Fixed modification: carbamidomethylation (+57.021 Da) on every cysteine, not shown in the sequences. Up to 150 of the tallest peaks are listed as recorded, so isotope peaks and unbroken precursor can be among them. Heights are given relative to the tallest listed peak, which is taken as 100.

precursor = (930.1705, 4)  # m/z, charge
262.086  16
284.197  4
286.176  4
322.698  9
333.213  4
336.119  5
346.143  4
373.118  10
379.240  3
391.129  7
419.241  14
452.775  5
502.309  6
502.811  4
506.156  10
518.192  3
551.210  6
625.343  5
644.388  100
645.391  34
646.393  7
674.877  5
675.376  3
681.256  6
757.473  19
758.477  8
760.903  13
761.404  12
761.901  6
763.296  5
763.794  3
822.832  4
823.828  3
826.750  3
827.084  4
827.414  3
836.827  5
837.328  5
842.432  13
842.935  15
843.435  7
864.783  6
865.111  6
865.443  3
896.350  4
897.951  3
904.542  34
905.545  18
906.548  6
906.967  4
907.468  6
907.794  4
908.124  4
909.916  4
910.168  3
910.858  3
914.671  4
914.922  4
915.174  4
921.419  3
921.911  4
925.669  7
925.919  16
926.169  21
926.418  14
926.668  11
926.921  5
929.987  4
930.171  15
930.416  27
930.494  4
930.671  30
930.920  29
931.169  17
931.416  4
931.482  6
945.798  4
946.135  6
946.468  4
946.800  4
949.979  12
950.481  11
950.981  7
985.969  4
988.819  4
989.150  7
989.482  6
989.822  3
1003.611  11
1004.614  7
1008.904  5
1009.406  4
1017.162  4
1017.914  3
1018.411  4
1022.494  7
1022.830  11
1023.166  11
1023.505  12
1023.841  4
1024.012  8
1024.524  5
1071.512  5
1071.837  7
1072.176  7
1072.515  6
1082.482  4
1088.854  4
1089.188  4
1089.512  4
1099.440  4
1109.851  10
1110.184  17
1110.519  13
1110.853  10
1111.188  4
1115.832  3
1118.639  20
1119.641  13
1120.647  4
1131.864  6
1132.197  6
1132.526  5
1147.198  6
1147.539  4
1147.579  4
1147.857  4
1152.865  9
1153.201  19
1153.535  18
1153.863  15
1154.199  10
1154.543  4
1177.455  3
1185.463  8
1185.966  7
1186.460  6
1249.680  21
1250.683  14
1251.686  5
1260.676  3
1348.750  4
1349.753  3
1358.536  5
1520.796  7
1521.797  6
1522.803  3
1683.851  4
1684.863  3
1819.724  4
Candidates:
1) CTEDM(ox)TEDELREFFSQYGDVMDVFIPKPFR, probability 0.99
Molecular formula: C164H241N39O54S3
Theoretical neutral mass: 3716.6473 Da
Precursor error: +1.5 ppm
Matched intensity: 79%
Protein match: TAR DNA-binding protein 43 (TARDBP, Q13148)
Taxon: Homo sapiens
Matched peaks: 644.388 (y5+) | 645.391 (y5+ isotope) | 904.542 (y7+) | 930.671 (precursor++++ 2nd isotope) | 930.920 (precursor++++ 3rd isotope) | 930.416 (precursor++++ isotope) | 926.169 (precursor-NH3++++ isotope) | 1249.680 (y10+) | 1118.639 (y9+) | 1153.201 (y28+++ isotope) | 757.473 (y6+) | 1153.535 (y28+++ 2nd isotope) | 905.545 (y7+ isotope) | 1110.184 (y27+++ isotope) | 262.086 (b2+) | 925.919 (precursor-NH3++++) | 1153.863 (y28+++ 3rd isotope) | 930.171 (precursor++++) | 842.935 (y14++ isotope) | 419.241 (y3+) | 1250.683 (y10+ isotope) | 926.418 (precursor-NH3++++ 2nd isotope) | 760.903 (y13++) | 1119.641 (y9+ isotope) | 1110.519 (y27+++ 2nd isotope) | 842.432 (y14++) | 761.404 (y13++ isotope) | 1023.505 (y25+++ 3rd isotope) | 949.979 (y16++) | 926.668 (precursor-NH3++++ 3rd isotope) | 950.481 (y16++ isotope) | 1023.166 (y25+++ 2nd isotope) | 1003.611 (y8+) | 1022.830 (y25+++ isotope) | 1110.853 (y27+++ 3rd isotope) | 1109.851 (y27+++) | 373.118 (b3-H2O+) | 506.156 (b4+) | 1152.865 (y28+++) | 322.698 (y5++) | 1185.463 (b19++) | 758.477 (y6+ isotope) | 843.435 (y14++ 2nd isotope) | 950.981 (y16++ 2nd isotope) | 1185.966 (b19++ isotope) | 391.129 (b3+) | 989.150 (y24+++ isotope) | 1520.796 (y13+) | 1022.494 (y25+++) | 646.393 (y5+ 2nd isotope) | 1004.614 (y8+ isotope) | 925.669 (precursor-H2O++++) | 761.901 (y13++ 2nd isotope) | 502.309 (y8++) | 1521.797 (y13+ isotope) | 946.135 (y23+++ isotope) | 1186.460 (b19++ 2nd isotope) | 906.548 (y7+ 2nd isotope) | 989.482 (y24+++ 2nd isotope) | 1008.904 (b16-H2O++) | 625.343 (y10++) | 1251.686 (y10+ 2nd isotope) | 452.775 (y7++) | 674.877 (y11++) | 1071.512 (y26+++) | 837.328 (b13++ isotope) | 836.827 (b13++) | 336.119 (int. YGD) | 763.296 (b12++) | 1018.411 (b16++ isotope) | 502.811 (y8++ isotope) | 946.468 (y23+++ 2nd isotope) | 827.084 (y20+++ isotope) | 1120.647 (y9+ 2nd isotope) | 1009.406 (b16-H2O++ isotope) | 1683.851 (y14+) | 1099.440 (b17++) | 1348.750 (y11+) | 945.798 (y23+++) | 988.819 (y24+++) | 1819.724 (b14+) | 946.800 (y23+++ 3rd isotope) | 346.143 (int. DVM) | 379.240 (y6++) | 897.951 (y15-NH3++) | 1349.753 (y11+ isotope) | 1522.803 (y13+ 2nd isotope) | 827.414 (y20+++ 2nd isotope) | 763.794 (b12++ isotope) | 675.376 (y11++ isotope) | 989.822 (y24+++ 3rd isotope) | 1684.863 (y14+ isotope) | 1017.914 (b16++) | 826.750 (y20+++)

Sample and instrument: The sample originates from Homo sapiens. Enzyme used for proteolysis: trypsin. Fragment ions were generated by HCD.